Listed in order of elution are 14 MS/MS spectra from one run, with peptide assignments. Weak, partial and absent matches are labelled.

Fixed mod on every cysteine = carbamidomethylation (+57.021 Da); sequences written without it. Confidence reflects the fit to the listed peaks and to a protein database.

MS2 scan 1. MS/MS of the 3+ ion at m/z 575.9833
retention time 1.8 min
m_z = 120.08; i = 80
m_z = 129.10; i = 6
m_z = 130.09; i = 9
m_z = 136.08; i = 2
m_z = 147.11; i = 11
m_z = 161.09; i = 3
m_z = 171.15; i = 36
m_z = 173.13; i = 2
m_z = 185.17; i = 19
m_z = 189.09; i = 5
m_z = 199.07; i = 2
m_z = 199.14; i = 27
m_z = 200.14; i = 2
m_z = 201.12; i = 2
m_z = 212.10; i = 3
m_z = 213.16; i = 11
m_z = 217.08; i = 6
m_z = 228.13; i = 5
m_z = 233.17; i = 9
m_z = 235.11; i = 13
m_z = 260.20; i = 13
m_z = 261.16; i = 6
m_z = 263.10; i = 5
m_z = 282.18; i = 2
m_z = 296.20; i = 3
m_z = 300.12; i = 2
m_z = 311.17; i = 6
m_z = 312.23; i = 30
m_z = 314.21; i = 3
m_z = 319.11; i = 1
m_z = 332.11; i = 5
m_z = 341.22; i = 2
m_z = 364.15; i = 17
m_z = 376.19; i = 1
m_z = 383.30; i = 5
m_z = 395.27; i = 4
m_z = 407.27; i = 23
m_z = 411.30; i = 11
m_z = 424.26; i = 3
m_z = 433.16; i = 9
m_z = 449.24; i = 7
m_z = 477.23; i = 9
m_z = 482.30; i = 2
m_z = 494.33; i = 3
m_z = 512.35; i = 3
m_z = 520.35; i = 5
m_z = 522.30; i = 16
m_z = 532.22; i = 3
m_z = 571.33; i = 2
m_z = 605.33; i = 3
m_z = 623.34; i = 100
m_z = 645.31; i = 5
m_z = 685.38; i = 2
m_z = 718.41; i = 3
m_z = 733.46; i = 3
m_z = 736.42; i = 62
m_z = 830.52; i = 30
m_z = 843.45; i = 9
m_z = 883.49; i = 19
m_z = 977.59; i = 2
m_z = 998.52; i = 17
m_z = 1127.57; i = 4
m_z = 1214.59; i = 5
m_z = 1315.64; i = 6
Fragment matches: {"y1+ +K": 147.11, "y2+ +L": 260.20, "y3+ +F": 407.27, "y4+ +D": 522.30, "y5+ +T": 623.34, "y6+ +L": 736.42, "y7+ +F": 883.49, "y8+ +D": 998.52, "y9+ +E": 1127.57, "y10+ +S": 1214.59, "y11+ +T": 1315.64, "b2+ +VV": 199.14, "b3+ +L": 312.23, "b4+ +V": 411.30, "b5+ +T": 512.35, "b8+ +SED": 843.45, "y1-H2O+": 129.10, "y1-NH3+": 130.09, "y5-H2O+": 605.33, "y6-H2O+": 718.41, "b5-H2O+": 494.33, "a2+": 171.15, "a4+": 383.30, "int TS-CO": 161.09, "int VT-CO": 173.13, "int VL-CO": 185.17, "int TS": 189.09, "int SE-H2O": 199.07, "int VT": 201.12, "int VL": 213.16, "int SE": 217.08, "int FL-CO": 233.17, "int DF-CO": 235.11, "int FL": 261.16, "int DF": 263.10, "int LVT-H2O": 296.20, "int LVT": 314.21, "int SED": 332.11, "int TDF": 364.15, "int DFL": 376.19, "int TSED": 433.16, "int DFLT": 477.23, "imm(F)": 120.08}
Suggested sequence: VVLVTSEDFLTDFLK
Chance of being right: 0.99
Formula: C81H128N16O25
Calculated mass: 1724.9237 Da
Precursor error: +2.6 ppm
Matched intensity: 87%

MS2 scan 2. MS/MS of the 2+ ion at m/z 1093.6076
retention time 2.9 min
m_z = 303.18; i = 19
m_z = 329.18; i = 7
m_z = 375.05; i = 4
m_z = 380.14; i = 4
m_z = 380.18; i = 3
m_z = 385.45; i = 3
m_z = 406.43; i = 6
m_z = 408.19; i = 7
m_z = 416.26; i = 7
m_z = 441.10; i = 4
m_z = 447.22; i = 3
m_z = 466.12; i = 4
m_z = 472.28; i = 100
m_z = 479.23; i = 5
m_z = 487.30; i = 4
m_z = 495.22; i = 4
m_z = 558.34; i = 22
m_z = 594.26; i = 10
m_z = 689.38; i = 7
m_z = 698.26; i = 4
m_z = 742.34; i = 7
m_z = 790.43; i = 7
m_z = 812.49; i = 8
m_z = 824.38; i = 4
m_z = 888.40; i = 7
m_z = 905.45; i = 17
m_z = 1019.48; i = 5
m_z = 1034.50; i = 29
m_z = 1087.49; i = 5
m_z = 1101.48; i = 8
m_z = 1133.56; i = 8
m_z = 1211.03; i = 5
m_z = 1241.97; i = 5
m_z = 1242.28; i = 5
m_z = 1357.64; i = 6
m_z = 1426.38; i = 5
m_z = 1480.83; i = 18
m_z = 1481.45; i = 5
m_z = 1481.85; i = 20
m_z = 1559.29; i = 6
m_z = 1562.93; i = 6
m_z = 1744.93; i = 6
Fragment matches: {"y4+": 472.28, "y7+ +NLI": 812.49, "y15+": 1480.83, "y17+ +TY": 1744.93, "b3+ +TNL": 329.18}
Suggested sequence: TNLLTYGGGGDLIVNLIPLDK
Chance of being right: 0.90
Formula: C99H164N24O31
Calculated mass: 2185.1994 Da
Precursor error: +0.6 ppm
Matched intensity: 33%

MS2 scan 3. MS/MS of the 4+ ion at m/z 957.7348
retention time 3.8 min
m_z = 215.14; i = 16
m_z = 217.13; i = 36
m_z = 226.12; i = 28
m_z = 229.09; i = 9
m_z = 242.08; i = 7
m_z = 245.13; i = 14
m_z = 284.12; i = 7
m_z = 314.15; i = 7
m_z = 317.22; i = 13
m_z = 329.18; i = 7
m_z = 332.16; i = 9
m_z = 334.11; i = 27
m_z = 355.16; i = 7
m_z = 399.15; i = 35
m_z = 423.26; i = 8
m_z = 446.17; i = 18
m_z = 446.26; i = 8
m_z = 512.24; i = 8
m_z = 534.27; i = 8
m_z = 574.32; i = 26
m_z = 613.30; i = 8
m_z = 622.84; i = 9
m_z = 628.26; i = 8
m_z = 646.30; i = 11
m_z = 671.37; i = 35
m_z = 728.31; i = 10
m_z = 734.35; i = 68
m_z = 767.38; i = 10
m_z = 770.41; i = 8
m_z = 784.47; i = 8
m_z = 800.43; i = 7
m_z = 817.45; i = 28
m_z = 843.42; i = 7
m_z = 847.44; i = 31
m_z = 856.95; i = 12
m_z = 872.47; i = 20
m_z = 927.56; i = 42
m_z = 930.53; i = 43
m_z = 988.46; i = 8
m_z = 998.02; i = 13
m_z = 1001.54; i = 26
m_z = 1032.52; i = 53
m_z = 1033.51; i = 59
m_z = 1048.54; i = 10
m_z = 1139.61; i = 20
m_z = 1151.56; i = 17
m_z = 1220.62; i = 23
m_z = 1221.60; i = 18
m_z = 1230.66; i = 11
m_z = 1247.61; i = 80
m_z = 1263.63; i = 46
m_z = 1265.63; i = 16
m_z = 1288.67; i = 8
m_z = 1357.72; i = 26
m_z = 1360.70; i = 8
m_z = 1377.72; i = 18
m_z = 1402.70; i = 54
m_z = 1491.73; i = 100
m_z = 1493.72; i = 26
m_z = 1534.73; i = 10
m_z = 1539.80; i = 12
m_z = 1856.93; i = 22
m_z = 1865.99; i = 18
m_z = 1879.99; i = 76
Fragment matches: {"y3+ +YIK": 423.26, "y5+ +TF": 671.37, "y6+ +I": 784.47, "y11+": 1230.66, "y19++": 1032.52, "b2+ +TL": 215.14, "b3+ +N": 329.18}
Suggested sequence: TLNPQIAQVFISHEEGSFTPVMNGGGGQFITFYIK
Chance of being right: 0.60
Another precursor seems to contribute: LPSVSFSVISMDLPFSQGQICGAEGIK, charge 3, m/z 956.49; its peaks: y3+ 317.22, y7+ 734.35, b8+ 817.45, y8+ 847.44, b9+ 930.53, y12+ 1247.61, b12+ 1263.63, y14+ 1491.73

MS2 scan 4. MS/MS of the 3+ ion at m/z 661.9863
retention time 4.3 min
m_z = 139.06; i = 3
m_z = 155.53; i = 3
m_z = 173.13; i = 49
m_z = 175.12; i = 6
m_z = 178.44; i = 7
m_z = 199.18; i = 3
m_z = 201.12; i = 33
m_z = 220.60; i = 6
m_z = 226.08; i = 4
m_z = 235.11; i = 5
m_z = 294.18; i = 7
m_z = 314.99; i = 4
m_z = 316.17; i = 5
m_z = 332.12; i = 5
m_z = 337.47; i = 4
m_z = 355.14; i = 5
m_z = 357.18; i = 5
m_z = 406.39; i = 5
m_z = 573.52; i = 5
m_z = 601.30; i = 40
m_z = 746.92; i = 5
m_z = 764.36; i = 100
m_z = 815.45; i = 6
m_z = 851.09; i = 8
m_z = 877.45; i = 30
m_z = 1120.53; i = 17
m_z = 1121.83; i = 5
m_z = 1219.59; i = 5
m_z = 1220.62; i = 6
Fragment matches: {"y1+ +R": 175.12, "y6+": 764.36, "y7+ +L": 877.45, "y9+ +NE": 1120.53}
Suggested sequence: M[Oxidation]SLESATKNELENAFQR
Chance of being right: 0.90
Competing matches: SLDDFSVVNEIYGSYFK with an M+1 precursor, probability 0.05
More than one peptide fits the precursor and some of the fragments.
Formula: C82H134N24O31S
Calculated mass: 1982.9368 Da
Precursor error: +0.2 ppm
Matched intensity: 40%

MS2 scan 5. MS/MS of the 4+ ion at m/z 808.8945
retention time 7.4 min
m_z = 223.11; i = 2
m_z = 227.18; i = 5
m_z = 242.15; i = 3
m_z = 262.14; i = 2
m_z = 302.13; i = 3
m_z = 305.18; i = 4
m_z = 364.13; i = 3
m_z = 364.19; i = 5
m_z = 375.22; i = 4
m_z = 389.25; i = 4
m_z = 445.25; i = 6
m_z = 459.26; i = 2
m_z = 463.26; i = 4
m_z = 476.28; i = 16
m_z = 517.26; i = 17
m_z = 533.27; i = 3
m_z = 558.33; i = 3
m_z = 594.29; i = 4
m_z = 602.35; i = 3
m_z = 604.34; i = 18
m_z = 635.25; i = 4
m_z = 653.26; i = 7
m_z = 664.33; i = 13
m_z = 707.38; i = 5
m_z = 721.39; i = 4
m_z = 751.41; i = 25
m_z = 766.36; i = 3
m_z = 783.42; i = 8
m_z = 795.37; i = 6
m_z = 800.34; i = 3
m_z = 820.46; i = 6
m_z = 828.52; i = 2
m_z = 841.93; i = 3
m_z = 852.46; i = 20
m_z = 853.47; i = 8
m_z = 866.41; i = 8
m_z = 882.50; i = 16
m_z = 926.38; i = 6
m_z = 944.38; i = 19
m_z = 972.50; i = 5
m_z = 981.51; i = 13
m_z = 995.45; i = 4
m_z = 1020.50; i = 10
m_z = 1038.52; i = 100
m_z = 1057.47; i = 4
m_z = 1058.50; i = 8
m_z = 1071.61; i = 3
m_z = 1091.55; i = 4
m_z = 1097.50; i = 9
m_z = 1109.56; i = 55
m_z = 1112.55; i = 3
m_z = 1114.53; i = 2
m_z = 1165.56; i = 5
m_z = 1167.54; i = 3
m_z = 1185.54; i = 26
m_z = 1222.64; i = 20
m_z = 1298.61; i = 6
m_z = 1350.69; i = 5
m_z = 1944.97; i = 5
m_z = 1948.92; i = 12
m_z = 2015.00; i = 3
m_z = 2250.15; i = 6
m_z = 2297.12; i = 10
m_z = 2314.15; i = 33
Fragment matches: {"y3+ +GTK": 305.18, "y5+ +PD": 517.26, "y6+ +F": 664.33, "y7+ +M": 795.37, "y8+ +A": 866.41, "y9+ +E": 995.45, "y11+ +GI": 1165.56, "y18+": 1948.92, "b7+": 783.42, "b8+ +V": 882.50}
Suggested sequence: TLLKPDDVMDGVASM[Oxidation]IHEVGIEAMFPDGTK
Chance of being right: 0.75
Competing matches: TLLKPDDVM[Oxidation]DGVASMIHEVGIEAMFPDGTK, probability 0.15
Too few site-determining ions to place the modification firmly.
Another precursor seems to contribute: LLMSYLVVPTTANFNNVM[Oxidation]HGGELLNLLDK, charge 4, m/z 808.93; its peaks: b2+ 227.18, y2+ 262.14, y3+ 375.22, b4+ 445.25, y5+ 602.35, b6+ 721.39, b7+ 820.46, y7+ 828.52, y10+ 1071.61, y18+ 2015.00, y21+ 2314.15

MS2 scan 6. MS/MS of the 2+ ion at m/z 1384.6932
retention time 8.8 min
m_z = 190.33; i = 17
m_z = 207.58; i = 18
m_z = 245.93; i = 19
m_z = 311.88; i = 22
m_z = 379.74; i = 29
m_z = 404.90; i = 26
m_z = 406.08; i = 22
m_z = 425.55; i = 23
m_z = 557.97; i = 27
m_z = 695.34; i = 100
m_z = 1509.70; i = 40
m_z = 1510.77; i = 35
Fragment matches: {"y6+": 695.34, "y14+": 1509.70}
Suggested sequence: MLSSLSSQIAQISNSLNALDPNSYSK
Chance of being right: 0.60

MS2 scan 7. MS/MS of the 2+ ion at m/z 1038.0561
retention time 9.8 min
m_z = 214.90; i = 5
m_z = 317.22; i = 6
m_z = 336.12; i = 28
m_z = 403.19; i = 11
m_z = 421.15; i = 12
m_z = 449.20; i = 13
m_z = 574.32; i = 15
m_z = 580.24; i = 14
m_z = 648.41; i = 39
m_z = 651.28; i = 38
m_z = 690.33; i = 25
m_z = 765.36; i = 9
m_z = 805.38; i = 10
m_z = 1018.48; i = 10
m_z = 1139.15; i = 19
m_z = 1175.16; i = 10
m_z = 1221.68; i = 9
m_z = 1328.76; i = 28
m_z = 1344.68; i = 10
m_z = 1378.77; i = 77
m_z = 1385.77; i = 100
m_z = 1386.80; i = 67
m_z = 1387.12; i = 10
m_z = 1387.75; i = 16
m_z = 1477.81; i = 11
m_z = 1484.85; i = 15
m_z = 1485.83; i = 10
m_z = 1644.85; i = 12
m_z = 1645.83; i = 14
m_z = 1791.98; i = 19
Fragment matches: {"y3+ +GIK": 317.22, "y6+ +AAD": 574.32, "y13+": 1328.76, "y14+ +G": 1385.77, "y15+ +V": 1484.85, "b6+": 690.33, "int PCY": 421.15}
Suggested sequence: LGPCYVGPFGLLQVAADGIK
Chance of being right: 0.90
Formula: C96H151N23O26S
Calculated mass: 2074.0921 Da
Precursor error: +2.7 ppm
Matched intensity: 30%

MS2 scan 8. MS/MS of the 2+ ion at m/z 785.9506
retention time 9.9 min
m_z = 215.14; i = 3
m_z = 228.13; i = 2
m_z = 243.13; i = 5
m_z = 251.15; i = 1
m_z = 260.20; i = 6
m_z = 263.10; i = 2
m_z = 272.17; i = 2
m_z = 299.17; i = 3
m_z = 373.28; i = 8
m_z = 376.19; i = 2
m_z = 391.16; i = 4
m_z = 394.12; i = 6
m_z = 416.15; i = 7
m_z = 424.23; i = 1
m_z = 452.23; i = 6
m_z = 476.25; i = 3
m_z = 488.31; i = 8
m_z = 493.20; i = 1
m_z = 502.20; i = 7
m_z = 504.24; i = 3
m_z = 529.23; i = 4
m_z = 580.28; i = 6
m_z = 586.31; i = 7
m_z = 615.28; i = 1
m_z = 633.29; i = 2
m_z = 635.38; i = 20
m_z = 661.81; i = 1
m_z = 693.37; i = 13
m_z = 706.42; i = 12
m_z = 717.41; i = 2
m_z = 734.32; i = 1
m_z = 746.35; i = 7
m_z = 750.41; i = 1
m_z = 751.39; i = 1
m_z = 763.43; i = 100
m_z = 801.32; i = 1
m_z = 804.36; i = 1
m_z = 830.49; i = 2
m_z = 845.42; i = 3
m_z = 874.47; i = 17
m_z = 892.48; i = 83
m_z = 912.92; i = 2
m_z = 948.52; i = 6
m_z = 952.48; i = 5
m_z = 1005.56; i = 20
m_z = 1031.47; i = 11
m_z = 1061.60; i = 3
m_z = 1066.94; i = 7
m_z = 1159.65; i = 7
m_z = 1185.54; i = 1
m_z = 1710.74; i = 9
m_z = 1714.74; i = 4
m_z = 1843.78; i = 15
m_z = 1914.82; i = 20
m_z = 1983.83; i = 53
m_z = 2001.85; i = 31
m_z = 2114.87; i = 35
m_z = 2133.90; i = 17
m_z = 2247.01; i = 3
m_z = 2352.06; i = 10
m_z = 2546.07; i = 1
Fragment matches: {"y2+ +PR": 272.17, "y6+": 717.41, "y7+ +L": 830.49, "y10+ +ESL": 1159.65, "b2+ +LN": 228.13, "b3+ +A": 299.17}
Suggested sequence: LNAIESLLLQGFPR
Chance of being right: 0.90
Formula: C72H119N19O20
Calculated mass: 1569.8879 Da
Precursor error: -0.8 ppm
Matched intensity: 3%

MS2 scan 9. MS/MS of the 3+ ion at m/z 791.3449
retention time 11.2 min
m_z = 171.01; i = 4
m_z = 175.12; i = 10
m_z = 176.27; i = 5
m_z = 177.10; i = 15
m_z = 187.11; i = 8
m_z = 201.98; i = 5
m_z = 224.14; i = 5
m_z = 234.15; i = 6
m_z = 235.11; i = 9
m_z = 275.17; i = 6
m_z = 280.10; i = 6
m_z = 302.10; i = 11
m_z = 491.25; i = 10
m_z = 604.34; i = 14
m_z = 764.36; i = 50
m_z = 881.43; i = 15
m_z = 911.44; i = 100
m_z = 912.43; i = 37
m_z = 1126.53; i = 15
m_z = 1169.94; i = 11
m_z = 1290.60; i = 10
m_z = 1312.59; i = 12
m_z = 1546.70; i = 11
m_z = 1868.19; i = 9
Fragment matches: {"y2+ +SK": 234.15, "y4+ +QE": 491.25, "y5+ +I": 604.34, "y6+ +C": 764.36, "y7+ +F": 911.44, "a2+": 177.10, "int SV": 187.11, "int DAD": 302.10}
Suggested sequence: GFM[Oxidation]DFFNSVDADVFCIQESK
Chance of being right: 0.90
Formula: C105H150N24O35S2
Calculated mass: 2371.0137 Da
Precursor error: -0.3 ppm
Matched intensity: 56%

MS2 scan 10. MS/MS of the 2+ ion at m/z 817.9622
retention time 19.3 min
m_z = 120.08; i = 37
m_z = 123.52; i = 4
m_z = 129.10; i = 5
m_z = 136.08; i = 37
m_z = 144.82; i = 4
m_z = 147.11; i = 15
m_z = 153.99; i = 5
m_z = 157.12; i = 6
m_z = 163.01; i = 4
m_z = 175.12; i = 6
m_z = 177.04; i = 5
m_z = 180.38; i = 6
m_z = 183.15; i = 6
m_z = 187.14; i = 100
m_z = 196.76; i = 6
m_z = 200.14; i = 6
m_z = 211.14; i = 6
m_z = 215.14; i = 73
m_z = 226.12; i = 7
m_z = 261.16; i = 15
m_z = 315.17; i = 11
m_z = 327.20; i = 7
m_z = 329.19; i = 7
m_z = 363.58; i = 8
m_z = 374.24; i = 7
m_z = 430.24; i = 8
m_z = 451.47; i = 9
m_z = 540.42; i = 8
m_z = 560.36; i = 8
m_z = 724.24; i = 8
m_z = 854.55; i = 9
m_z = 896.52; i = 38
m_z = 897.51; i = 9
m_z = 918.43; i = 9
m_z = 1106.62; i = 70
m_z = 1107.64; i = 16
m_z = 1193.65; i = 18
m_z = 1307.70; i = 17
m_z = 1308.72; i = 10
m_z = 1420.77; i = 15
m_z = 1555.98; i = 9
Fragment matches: {"y1+ +K": 147.11, "y3+ +GG": 261.16, "y4+ +L": 374.24, "y10+": 1106.62, "y11+ +S": 1193.65, "y12+ +N": 1307.70, "y13+ +L": 1420.77, "b2+ +TL": 215.14, "y1-H2O+": 129.10, "a2+": 187.14, "int PL-CO": 183.15, "int PL": 211.14, "int LNS": 315.17, "imm(F)": 120.08}
Suggested sequence: TLLNSPLFFDILGGK
Chance of being right: 0.99
Formula: C78H123N17O21
Calculated mass: 1633.9079 Da
Precursor error: +1.2 ppm
Matched intensity: 61%

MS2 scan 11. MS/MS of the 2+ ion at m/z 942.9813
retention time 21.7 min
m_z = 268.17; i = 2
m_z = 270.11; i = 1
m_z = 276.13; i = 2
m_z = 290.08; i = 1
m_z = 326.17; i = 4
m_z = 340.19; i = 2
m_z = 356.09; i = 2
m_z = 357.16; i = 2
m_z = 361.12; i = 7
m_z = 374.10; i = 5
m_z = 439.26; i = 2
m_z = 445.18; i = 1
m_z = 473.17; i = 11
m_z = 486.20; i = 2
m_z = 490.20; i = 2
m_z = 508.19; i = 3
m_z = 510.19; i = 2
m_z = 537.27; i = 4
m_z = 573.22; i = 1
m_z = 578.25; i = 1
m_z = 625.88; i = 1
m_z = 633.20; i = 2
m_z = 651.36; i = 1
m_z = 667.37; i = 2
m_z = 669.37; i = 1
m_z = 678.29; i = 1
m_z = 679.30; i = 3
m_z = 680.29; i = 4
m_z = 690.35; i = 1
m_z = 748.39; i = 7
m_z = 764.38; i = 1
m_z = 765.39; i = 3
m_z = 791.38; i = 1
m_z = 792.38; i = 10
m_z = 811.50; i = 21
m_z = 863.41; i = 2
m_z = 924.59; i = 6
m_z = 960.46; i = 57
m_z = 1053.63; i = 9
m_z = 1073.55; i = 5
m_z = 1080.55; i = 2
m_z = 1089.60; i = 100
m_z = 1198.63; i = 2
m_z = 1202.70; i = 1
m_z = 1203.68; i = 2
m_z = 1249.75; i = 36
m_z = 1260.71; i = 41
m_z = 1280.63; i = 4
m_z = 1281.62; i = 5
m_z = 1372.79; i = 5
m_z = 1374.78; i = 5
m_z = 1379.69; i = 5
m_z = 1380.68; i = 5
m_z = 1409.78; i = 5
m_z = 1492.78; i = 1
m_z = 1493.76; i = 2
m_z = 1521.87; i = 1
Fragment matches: {"y7+": 811.50, "y8+ +I": 924.59, "y9+ +E": 1053.63, "y11+ +PV": 1249.75, "y12+ +C": 1409.78}
Suggested sequence: CSEVCPVEIPLAELIR
Chance of being right: 0.90
Formula: C81H137N21O26S2
Calculated mass: 1883.9485 Da
Precursor error: -0.2 ppm
Matched intensity: 18%

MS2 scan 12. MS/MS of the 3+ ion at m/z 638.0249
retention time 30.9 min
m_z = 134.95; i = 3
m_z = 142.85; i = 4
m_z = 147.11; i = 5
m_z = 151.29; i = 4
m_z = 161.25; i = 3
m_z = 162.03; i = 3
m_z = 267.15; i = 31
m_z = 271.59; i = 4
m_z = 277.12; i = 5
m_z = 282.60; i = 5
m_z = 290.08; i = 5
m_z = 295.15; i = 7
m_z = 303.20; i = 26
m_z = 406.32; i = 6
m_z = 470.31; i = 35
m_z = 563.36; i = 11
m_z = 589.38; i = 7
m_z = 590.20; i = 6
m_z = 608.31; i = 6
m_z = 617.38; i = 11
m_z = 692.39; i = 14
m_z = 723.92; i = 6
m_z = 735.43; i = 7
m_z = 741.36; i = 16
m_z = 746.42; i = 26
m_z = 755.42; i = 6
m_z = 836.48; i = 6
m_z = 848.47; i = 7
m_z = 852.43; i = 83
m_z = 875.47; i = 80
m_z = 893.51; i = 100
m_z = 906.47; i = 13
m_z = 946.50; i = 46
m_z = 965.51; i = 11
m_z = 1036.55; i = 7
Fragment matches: {"y1+ +K": 147.11, "y6+": 735.43, "y7+ +T": 836.48, "y8+ +G": 893.51, "b2+ +FF": 295.15, "b5+ +LEA": 608.31, "b8+ +LNA": 906.47, "a2+": 267.15}
Suggested sequence: FFLEALNALGTTQFVLK
Chance of being right: 0.90
Formula: C92H142N20O24
Calculated mass: 1911.0506 Da
Precursor error: +1.2 ppm
Matched intensity: 28%
Another precursor seems to contribute: RSLLFEEALCEFLGVK, charge 3, m/z 637.67; its peaks: y3+ 303.20, b4+ 470.31, y5+ 563.36, b5+ 617.38, b6+ 746.42, y7+ 852.43, b7+ 875.47, b8+ 946.50, y8+ 965.51, y9+ 1036.55

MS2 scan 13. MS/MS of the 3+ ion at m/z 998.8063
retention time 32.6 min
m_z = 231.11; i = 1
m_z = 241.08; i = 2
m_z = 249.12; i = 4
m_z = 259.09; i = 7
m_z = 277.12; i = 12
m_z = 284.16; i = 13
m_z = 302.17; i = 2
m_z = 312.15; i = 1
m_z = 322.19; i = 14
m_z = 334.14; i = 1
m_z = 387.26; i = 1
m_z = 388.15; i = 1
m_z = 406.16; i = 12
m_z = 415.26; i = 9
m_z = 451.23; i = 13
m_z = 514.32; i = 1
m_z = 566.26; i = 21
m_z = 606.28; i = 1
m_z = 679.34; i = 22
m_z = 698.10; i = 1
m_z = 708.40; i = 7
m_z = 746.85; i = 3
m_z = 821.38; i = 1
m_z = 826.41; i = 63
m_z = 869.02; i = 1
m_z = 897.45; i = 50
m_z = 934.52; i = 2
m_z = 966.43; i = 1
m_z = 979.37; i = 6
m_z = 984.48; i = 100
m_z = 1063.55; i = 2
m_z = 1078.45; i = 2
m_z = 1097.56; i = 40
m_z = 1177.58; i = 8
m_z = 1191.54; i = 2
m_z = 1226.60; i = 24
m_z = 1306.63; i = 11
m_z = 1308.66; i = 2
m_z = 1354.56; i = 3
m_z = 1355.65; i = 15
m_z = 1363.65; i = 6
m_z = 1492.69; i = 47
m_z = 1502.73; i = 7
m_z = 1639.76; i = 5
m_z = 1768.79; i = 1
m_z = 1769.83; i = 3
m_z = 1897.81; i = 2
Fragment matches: {"y2+ +FR": 322.19, "y3+ +E": 451.23, "y4+ +D": 566.26, "y5+ +L": 679.34, "y6+ +F": 826.41, "y7+ +A": 897.45, "y8+ +S": 984.48, "y9+ +L": 1097.56, "y10+ +E": 1226.60, "y11+ +E": 1355.65, "y12+ +F": 1502.73, "y16++": 966.43, "b3+ +STI": 302.17, "b4+ +I": 415.26, "b5+ +V": 514.32, "b7+ +GH": 708.40, "b10+ +PEE": 1063.55, "b11+ +N": 1177.58, "b12+ +E": 1306.63, "b13+ +G": 1363.65, "b14+ +E": 1492.69, "b14++": 746.85, "b15+ +F": 1639.76, "b16+ +E": 1768.79, "b3-H2O+": 284.16, "a4+": 387.26, "int EE-H2O": 241.08, "int EF-CO": 249.12, "int EE": 259.09, "int EF": 277.12, "int GEF": 334.14, "int EFE-H2O": 388.15, "int EFE": 406.16}
Suggested sequence: STIIVGHPEENEGEFEELSAFLDEFR
Chance of being right: 0.99
Formula: C133H196N32O47
Calculated mass: 2993.3931 Da
Precursor error: +1.3 ppm
Matched intensity: 95%

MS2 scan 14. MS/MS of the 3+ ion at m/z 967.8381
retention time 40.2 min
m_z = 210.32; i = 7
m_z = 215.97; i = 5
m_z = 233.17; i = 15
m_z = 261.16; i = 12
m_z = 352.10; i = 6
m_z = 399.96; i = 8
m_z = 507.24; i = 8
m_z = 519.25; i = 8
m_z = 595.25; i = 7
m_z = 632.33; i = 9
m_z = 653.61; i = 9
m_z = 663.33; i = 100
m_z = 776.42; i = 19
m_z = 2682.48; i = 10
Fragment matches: {"y5+": 507.24, "y7+ +GV": 663.33, "y8+ +L": 776.42, "b2+ +FI": 261.16, "b4+ +EE": 519.25, "b5+ +L": 632.33, "a2+": 233.17}
Suggested sequence: FIEELLGIGFKDPVEYFQLGVSGSEK
Chance of being right: 0.60

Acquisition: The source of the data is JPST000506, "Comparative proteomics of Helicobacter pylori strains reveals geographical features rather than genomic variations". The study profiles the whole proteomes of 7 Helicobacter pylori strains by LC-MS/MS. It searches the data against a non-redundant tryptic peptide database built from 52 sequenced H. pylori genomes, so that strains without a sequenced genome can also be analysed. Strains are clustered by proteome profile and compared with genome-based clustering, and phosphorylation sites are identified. Recorded for this sample: organism: Helicobacter pylori. Digestion of the proteins employed trypsin.